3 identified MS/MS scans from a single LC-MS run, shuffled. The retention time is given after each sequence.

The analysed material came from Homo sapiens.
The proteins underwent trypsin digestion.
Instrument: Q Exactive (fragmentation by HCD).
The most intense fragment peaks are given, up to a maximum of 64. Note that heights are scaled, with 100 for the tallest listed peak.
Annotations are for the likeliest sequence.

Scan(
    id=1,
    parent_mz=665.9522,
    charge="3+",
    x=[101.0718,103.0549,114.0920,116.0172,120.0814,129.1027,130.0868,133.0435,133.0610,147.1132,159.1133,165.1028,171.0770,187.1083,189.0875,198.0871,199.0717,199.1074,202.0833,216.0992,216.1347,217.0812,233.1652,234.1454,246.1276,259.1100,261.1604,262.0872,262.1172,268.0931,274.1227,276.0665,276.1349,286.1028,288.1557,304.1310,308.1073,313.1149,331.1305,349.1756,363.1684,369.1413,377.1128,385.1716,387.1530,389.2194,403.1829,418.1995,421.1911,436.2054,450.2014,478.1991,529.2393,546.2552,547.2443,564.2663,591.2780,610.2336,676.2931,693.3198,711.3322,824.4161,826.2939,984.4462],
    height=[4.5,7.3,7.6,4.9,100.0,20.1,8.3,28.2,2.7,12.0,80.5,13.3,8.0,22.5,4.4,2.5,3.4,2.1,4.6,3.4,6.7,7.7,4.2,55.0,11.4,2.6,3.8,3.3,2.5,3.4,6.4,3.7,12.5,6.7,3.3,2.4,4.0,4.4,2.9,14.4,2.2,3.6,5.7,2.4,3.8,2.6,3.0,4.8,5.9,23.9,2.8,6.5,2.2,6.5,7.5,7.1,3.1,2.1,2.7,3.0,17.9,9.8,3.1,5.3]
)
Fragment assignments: 101.0718 Q immonium, 120.0814 F immonium, 129.1027 y_1-H2O, 130.0868 y_1-NH3, 133.0435 C(cam) immonium, 147.1132 y_1, 159.1133 a_2, 171.0770 internal-TS-H2O, 187.1083 b_2, 189.0875 internal-TS, 198.0871 internal-QS-H2O, 199.0717 internal-TD-H2O, 202.0833 internal-SN, 216.0992 internal-QS, 216.1347 y_2-H2O, 217.0812 internal-TD, 233.1652 internal-LF-CO, 234.1454 y_2, 261.1604 internal-LF, 262.0872 internal-C(+57.02)T, 262.1172 internal-NF, 274.1227 y_5-NH3^2, 276.0665 internal-DC(+57.02), 276.1349 internal-FQ, 288.1557 b_3, 308.1073 internal-FC(+57.02), 349.1756 y_3, 363.1684 internal-FQS, 377.1128 internal-TDC(+57.02), 385.1716 b_4-H2O, 389.2194 internal-LFQ, 403.1829 b_4, 421.1911 internal-FC(+57.02)L, 436.2054 y_4, 450.2014 internal-TSNF, 546.2552 y_5-H2O, 564.2663 y_5, 693.3198 y_6-H2O, 711.3322 y_6, 824.4161 y_7, 984.4462 y_8
Best match: SVTDC(+57.02)TSNFC(+57.02)LFQSN(+0.98)SK 99%
RT: 33.0 min

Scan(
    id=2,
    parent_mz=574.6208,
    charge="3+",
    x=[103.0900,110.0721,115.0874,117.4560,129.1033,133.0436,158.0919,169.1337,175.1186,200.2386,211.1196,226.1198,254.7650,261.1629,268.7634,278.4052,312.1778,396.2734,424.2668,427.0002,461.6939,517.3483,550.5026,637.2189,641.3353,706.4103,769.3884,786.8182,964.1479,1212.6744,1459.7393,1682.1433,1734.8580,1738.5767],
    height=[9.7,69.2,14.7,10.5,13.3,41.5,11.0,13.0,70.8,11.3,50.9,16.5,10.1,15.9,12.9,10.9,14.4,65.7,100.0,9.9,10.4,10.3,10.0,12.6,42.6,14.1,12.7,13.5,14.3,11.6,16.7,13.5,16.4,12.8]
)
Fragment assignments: 110.0721 H immonium, 133.0436 C(cam) immonium, 158.0919 y_1-NH3, 175.1186 y_1, 211.1196 b_2-NH3, 226.1198 internal-PQ, 261.1629 b_5^2, 312.1778 y_2, 396.2734 a_4, 424.2668 b_4, 641.3353 y_5, 769.3884 y_6
Best match: ARPVPQGSC(+57.02)QSELHR 99%
RT: 11.8 min

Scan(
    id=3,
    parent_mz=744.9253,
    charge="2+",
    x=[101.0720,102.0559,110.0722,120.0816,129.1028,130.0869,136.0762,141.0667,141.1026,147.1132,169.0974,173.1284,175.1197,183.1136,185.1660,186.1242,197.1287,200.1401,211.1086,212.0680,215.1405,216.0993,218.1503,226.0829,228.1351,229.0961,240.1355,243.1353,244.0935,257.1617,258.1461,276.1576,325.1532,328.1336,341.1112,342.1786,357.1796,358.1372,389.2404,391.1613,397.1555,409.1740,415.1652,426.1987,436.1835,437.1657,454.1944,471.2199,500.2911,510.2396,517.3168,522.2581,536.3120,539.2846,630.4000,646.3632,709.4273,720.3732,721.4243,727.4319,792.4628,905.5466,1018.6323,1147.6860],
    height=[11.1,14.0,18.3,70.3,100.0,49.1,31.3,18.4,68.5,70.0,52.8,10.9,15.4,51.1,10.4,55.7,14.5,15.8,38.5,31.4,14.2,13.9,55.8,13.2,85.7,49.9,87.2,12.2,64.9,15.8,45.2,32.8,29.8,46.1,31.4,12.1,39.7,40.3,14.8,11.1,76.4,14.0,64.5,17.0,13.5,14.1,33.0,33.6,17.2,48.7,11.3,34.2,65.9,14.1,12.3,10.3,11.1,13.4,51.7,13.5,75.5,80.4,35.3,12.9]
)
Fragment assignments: 102.0559 E immonium, 120.0816 F immonium, 129.1028 y_1-H2O, 130.0869 y_1-NH3, 147.1132 y_1, 200.1401 a_2, 211.1086 b_2-NH3, 228.1351 b_2, 258.1461 y_2-H2O, 276.1576 y_2, 325.1532 b_3-NH3, 342.1786 b_3, 357.1796 internal-NEL, 358.1372 internal-NNE, 389.2404 y_3, 454.1944 b_4-NH3, 471.2199 b_4, 517.3168 internal-LAK(+57.02)F, 536.3120 y_4, 721.4243 y_5, 792.4628 y_6, 905.5466 y_7, 1018.6323 y_8, 1147.6860 y_9
Best match: LNNELLAK(+57.02)FLEK 90%
RT: 32.3 min